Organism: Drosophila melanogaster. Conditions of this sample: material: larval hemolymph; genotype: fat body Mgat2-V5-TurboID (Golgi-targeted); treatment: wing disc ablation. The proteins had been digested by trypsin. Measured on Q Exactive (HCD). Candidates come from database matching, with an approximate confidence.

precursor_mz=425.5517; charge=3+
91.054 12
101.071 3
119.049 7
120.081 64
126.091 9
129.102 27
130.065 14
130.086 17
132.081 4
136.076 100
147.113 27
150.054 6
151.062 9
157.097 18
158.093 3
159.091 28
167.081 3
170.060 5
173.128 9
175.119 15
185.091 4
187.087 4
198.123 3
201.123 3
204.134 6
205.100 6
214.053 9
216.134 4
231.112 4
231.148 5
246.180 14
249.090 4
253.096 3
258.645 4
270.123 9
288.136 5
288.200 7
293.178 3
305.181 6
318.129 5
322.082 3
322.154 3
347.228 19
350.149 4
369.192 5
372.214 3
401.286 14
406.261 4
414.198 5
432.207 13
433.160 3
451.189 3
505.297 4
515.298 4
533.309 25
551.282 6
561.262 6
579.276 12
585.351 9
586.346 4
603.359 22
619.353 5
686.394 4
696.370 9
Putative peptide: KSSEFYWTVK (confident)
Molecular formula: C61H87N13O17; Theoretical neutral mass: 1273.6343 Da; Mass error: -0.8 ppm; Matched intensity: 62%; Bond coverage: 7 of 9; Species: Drosophila melanogaster; Precursor neutral mass: 1273.633 Da; Stretches of unproven order: K1-S2, S3-E4
Assigned peaks:
91.054 12 none
101.071 3 none
119.049 7 none
120.081 64 imm. F
126.091 9 none
129.102 27 y1-H2O
130.065 14 none
130.086 17 y1-NH3
132.081 4 none
136.076 100 imm. Y
147.113 27 y1
150.054 6 none
151.062 9 none
157.097 18 none
158.093 3 none
159.091 28 imm. W
167.081 3 none
170.060 5 none
173.128 9 int(TV-CO)
175.119 15 none
185.091 4 none
187.087 4 none
198.123 3 b2-H2O
201.123 3 int(TV)
204.134 6 none
205.100 6 none
214.053 9 none
216.134 4 b2
231.112 4 none
231.148 5 none
246.180 14 y2
249.090 4 none
253.096 3 none
258.645 4 y4-NH3^2
270.123 9 int(WT-H2O)
288.136 5 int(WT)
288.200 7 none
293.178 3 none
305.181 6 none
318.129 5 none
322.082 3 none
322.154 3 int(YW-CO)
347.228 19 y3
350.149 4 int(YW)
369.192 5 none
372.214 3 none
401.286 14 none
406.261 4 none
414.198 5 b4-H2O
432.207 13 b4
433.160 3 none
451.189 3 none
505.297 4 none
515.298 4 y4-H2O
533.309 25 y4
551.282 6 a5
561.262 6 b5-H2O
579.276 12 b5
585.351 9 none
586.346 4 none
603.359 22 none
619.353 5 none
686.394 4 none
696.370 9 y5